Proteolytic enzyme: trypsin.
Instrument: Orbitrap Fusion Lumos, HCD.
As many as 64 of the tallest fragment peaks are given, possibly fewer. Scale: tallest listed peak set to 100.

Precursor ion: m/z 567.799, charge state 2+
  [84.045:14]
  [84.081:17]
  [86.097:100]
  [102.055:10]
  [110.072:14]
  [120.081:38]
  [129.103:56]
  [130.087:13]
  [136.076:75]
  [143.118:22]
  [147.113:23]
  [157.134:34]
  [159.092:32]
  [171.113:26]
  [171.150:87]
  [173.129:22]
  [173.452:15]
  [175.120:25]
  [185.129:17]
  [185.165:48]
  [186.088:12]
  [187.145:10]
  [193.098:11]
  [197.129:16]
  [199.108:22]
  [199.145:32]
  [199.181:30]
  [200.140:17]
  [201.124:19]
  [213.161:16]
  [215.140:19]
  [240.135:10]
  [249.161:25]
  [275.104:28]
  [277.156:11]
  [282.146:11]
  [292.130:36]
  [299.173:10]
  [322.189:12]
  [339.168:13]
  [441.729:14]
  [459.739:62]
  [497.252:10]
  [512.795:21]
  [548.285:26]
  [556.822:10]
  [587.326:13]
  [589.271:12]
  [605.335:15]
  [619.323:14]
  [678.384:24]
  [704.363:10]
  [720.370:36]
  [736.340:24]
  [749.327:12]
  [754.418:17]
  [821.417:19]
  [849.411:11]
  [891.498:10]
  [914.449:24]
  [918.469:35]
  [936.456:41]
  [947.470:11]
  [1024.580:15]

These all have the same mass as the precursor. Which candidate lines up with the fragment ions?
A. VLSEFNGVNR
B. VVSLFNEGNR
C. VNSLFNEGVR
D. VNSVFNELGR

B.

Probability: 0.99
What each peak is: y(1) 175.120, y(5) 589.271, y(6) 736.340, y(8) 936.456, b(2) 199.145, a(2) 171.150, Imm-E-H2O 84.045, Imm-L/I 86.097, Imm-E 102.055, Imm-F 120.081